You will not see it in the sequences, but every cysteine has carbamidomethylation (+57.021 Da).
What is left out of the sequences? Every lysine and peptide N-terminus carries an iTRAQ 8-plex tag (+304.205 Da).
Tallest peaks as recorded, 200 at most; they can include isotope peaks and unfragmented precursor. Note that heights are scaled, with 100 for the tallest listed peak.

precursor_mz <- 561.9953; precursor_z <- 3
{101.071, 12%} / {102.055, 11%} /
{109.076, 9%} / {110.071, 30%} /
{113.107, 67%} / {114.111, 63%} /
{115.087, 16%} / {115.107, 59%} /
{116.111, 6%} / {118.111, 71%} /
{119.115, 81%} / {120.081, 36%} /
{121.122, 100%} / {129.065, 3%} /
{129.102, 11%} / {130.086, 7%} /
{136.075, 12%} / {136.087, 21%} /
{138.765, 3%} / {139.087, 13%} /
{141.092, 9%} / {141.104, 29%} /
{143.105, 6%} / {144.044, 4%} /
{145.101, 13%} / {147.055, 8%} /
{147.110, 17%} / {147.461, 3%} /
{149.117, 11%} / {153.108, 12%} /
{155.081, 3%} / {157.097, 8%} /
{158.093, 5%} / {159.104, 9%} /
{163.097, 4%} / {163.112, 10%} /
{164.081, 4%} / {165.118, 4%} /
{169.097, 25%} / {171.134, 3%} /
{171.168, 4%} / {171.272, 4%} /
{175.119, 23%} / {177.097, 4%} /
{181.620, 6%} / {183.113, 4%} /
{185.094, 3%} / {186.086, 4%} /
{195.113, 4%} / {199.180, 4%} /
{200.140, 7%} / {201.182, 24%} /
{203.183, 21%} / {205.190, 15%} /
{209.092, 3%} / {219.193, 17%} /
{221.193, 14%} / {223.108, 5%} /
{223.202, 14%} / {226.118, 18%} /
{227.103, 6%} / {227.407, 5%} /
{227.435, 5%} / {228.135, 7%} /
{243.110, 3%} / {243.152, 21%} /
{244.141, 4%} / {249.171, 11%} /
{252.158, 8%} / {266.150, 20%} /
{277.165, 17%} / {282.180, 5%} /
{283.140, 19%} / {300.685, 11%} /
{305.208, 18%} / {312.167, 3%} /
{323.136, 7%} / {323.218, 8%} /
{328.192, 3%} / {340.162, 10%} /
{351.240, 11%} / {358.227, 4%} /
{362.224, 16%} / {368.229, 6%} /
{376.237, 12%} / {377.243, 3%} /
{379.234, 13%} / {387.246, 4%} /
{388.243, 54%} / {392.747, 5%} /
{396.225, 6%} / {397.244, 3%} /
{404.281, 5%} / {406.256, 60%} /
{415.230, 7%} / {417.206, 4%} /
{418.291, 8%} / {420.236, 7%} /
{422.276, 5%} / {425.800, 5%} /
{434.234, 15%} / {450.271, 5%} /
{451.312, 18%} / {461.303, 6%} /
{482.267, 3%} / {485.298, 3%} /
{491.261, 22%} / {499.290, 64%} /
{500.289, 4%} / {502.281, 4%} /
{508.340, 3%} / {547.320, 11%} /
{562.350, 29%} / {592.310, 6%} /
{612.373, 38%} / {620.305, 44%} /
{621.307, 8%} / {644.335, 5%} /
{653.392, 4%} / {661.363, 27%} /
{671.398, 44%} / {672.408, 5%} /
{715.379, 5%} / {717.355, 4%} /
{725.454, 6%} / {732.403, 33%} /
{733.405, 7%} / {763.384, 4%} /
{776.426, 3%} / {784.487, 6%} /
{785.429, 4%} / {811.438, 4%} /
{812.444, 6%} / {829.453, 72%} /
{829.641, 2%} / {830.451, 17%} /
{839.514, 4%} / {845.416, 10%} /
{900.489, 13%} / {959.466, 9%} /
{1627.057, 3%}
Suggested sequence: TPPALAPANLTSAR
Est. probability: 99%
Modifications: only the fixed ones
Calculated mass: 1682.9622 Da
Mass error: +1.1 ppm
Matched intensity: 44%
Cleavages seen: 9 of 13
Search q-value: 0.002
Fragment assignments: 175.119 is y1 +R; 434.234 is y4 +TSA; 547.320 is y5 +L; 661.363 is y6 +N; 732.403 is y7 +A; 829.453 is y8 +P; 415.230 is y8++; 900.489 is y9 +A; 406.256 is b1 +T; 671.398 is b4 +PPA; 784.487 is b5 +L; 158.093 is y1-NH3; 417.206 is y4-NH3; 644.335 is y6-NH3; 715.379 is y7-NH3; 811.438 is y8-H2O; 485.298 is b2-H2O; 653.392 is b4-H2O; 266.150 is internal-PPA; 282.180 is internal-PAL; 283.140 is internal-PAN; 379.234 is internal-PPAL; 396.225 is internal-PANL; 450.271 is internal-PPALA; 113.107 is tag reporter; 114.111 is tag reporter; 115.107 is tag reporter; 116.111 is tag reporter; 118.111 is tag reporter; 119.115 is tag reporter; 121.122 is tag reporter; 733.405 is y7 iso1; 830.451 is y8 iso1

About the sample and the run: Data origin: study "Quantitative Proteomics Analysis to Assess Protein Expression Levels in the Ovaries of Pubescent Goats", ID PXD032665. Source species: Capra hircus. The sample: strain: Anhui white goat; material: ovary; itraq mix: prepubertal and pubertal ovaries. Proteolytic enzyme: trypsin. Acquired on Q Exactive HF.